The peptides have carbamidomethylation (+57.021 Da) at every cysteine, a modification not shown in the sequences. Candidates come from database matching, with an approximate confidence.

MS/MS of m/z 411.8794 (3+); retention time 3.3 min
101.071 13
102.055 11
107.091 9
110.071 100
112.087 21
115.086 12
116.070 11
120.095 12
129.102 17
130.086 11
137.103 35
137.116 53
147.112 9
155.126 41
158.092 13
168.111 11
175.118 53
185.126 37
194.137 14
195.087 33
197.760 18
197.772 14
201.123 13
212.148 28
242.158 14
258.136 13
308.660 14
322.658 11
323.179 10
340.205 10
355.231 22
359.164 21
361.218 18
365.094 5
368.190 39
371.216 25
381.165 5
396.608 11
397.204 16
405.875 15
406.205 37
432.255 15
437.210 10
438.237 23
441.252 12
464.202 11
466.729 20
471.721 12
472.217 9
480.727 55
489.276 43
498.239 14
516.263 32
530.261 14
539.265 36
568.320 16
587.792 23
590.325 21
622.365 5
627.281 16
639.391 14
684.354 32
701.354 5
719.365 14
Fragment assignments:
175.118: y1 +R
361.218: y3 +SV
432.255: y4 +A
489.276: y5 +G
590.325: y6 +T
719.365: y7 +E
438.237: y8(2+) +R
539.265: y10(2+) +SD
359.164: b3 +RSD
258.136: b4(2+) +R
322.658: b5(2+) +E
437.210: b8(2+) +TGA
480.727: b9(2+) +S
530.261: b10(2+) +V
158.092: y1-NH3
701.354: y7-H2O
498.239: b4-NH3
627.281: b5-NH3
471.721: b9-H2O(2+)
472.217: b9-NH3(2+)
405.875: prec-H2O(3+)
406.205: prec-NH3(3+)
102.055: imm. E
112.087: imm. R-NH3
Proposed peptides:
* RSDRETGASVR (99%)
Elemental formula: C47H84N20O19; Calculated monoisotopic mass: 1232.6222 Da; Precursor mass error: -4.7 ppm; Intensity explained: 38%; From protein: Nuclear valosin-containing protein-like (NVL, O15381); Observed mass: 1232.616 Da

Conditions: The sample originates from Homo sapiens. Conditions of this sample: strain: HEK293; material: cells; extract: total proteome; method: SILAC labelling; fraction: 07. Enzyme used for proteolysis: trypsin. MS/MS fragmentation: HCD.